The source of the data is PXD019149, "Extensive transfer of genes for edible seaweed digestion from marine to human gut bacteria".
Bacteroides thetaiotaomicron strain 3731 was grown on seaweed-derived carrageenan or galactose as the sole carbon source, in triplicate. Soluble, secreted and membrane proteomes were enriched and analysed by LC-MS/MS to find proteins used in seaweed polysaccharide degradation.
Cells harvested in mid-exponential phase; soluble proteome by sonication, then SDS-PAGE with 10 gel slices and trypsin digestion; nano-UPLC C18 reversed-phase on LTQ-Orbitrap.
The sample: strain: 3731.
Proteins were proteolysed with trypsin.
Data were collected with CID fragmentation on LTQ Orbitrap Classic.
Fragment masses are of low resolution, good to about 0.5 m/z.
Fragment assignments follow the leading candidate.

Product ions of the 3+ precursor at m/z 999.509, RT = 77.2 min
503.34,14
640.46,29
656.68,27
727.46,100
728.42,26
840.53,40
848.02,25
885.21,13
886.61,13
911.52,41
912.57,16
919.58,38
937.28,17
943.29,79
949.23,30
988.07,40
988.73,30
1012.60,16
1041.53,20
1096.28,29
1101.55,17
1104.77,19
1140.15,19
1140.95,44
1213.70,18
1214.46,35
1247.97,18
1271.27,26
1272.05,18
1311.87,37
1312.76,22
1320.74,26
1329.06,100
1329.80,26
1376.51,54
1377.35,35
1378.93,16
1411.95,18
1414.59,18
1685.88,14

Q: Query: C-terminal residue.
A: R (arginine).

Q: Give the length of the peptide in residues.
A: 28 residues long.

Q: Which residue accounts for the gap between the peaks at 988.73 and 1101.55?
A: Gap of 112.82 observed, consistent with residue mass 113.08 for leucine or isoleucine (L/I).

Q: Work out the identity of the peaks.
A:
y4: 503.34
y5: 640.46
y6: 727.46
y7: 840.53
y8: 911.52
y9: 1012.60
y12²⁺: 656.68
y20²⁺: 1104.77
y21²⁺: 1140.15
y22²⁺: 1213.70
y23²⁺: 1271.27
y23³⁺: 848.02
y24²⁺: 1329.06
y25³⁺: 919.58
y26³⁺: 943.29
b10: 988.73
b11: 1101.55
b16: 1685.88
b24²⁺: 1247.97
b26²⁺: 1376.51
b27²⁺: 1411.95
y12 or b25²⁺: 1311.87
y6 iso1: 728.42
y8 iso1: 912.57

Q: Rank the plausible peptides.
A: GIAVDDFAQAIKDVLEGNQTAISHQEAR
Probability: 99%

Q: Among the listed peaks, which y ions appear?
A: y4, y5, y6, y7, y8, y9, y12, y20, y21, y22, y23, y24, y25 and y26.